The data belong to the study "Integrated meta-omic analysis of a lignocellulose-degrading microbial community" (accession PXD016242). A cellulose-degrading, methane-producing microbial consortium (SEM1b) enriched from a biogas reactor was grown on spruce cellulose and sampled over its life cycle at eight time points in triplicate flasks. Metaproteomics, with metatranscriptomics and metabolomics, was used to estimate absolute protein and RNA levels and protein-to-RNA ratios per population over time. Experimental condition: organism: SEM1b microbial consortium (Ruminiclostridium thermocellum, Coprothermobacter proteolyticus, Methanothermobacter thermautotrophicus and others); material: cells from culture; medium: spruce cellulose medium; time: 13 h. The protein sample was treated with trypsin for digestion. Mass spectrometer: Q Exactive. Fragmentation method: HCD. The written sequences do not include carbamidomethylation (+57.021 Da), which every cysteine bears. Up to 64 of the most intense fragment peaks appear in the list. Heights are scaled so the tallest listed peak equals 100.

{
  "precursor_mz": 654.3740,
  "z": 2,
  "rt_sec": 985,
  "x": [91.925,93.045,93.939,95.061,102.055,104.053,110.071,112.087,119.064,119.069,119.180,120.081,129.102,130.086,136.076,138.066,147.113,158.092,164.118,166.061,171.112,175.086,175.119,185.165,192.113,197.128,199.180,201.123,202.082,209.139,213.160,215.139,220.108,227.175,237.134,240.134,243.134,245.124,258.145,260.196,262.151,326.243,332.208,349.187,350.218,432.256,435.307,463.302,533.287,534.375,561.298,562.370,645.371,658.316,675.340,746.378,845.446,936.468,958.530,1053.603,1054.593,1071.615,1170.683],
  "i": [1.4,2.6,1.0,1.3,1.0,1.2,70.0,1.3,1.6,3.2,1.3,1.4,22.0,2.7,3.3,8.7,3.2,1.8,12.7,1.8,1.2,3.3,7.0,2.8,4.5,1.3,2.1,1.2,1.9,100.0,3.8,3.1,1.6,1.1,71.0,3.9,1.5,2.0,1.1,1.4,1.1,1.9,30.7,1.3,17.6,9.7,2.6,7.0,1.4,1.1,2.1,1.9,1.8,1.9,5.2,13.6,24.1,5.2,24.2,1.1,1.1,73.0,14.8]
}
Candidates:
- HVLIVANEGLSR | 0.99
Formula: C57H98N18O17; Calculated monoisotopic mass: 1306.7357 Da; Matched intensity: 84%; Bonds covered: 10 of 11; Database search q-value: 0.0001; Source protein: Beta-ketoacyl-[acyl-carrier-protein] synthase III (fabH, L7VNC3); Species: Thermoclostridium stercorarium
Assignments:
m/z 102.06: imm E
m/z 110.07: imm H
m/z 112.09: imm R-NH3
m/z 158.09: y1-NH3
m/z 171.11: VA internal
m/z 175.12: y1
m/z 185.17: VL-CO internal
m/z 199.18: LI-CO internal
m/z 201.12: LS internal
m/z 209.14: a2
m/z 213.16: VL internal
m/z 227.18: LI internal
m/z 237.13: b2
m/z 240.13: GLS-H2O internal
m/z 245.12: y2-NH3
m/z 258.15: GLS internal
m/z 262.15: y2
m/z 326.24: VLI internal
m/z 332.21: b3-H2O
m/z 350.22: b3
m/z 432.26: y4
m/z 435.31: a4
m/z 463.30: b4
m/z 534.38: a5
m/z 561.30: y5
m/z 562.37: b5
m/z 645.37: precursor-H2O++
m/z 658.32: y6-NH3
m/z 675.34: y6
m/z 746.38: y7
m/z 845.45: y8
m/z 958.53: y9
m/z 1053.60: y10-H2O
m/z 1054.59: y10-NH3
m/z 1071.62: y10
m/z 1170.68: y11